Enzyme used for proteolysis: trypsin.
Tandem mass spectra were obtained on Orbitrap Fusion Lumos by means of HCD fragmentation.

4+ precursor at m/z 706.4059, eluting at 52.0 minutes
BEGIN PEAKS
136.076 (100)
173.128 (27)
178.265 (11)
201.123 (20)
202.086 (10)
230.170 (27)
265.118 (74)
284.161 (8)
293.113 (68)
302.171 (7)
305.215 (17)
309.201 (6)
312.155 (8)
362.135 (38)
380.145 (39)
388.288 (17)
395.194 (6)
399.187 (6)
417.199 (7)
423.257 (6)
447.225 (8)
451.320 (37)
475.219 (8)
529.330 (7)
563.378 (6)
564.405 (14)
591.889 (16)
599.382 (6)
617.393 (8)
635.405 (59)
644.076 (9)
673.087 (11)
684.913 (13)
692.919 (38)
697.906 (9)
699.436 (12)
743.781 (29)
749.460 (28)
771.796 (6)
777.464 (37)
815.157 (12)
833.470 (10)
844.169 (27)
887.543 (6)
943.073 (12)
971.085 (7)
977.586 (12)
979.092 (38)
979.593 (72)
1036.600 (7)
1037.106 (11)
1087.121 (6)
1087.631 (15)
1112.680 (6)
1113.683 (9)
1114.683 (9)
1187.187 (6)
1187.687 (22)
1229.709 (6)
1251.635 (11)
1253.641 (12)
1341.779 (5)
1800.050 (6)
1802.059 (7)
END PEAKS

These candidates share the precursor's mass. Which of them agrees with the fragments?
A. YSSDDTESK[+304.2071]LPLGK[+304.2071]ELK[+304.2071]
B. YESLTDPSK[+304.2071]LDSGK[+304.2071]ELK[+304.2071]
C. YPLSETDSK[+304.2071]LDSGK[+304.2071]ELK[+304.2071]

B, i.e. YESLTDPSK[+304.2071]LDSGK[+304.2071]ELK[+304.2071].

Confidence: 0.99
Assigned peaks: 136.076 imm. Y | 265.118 a2 | 293.113 b2 | 635.405 y6++ | 380.145 b3 | 362.135 b3-H2O | 692.919 y7++ | 451.320 y1 | 777.464 y13+++ | 743.781 y12+++ | 749.460 y8++ | 844.169 y15+++ | 173.128 internal SL-CO | 201.123 internal SL | 305.215 tag ion | 591.889 y5++ | 564.405 y2 | 815.157 y14+++ | 673.087 y10+++ | 644.076 y9+++ | 617.393 internal PSK[+304.2071] | 284.161 internal SLT-H2O | 475.219 b4-H2O | 417.199 internal SLTD | 302.171 internal SLT | 599.382 internal PSK[+304.2071]-H2O | 563.378 y4++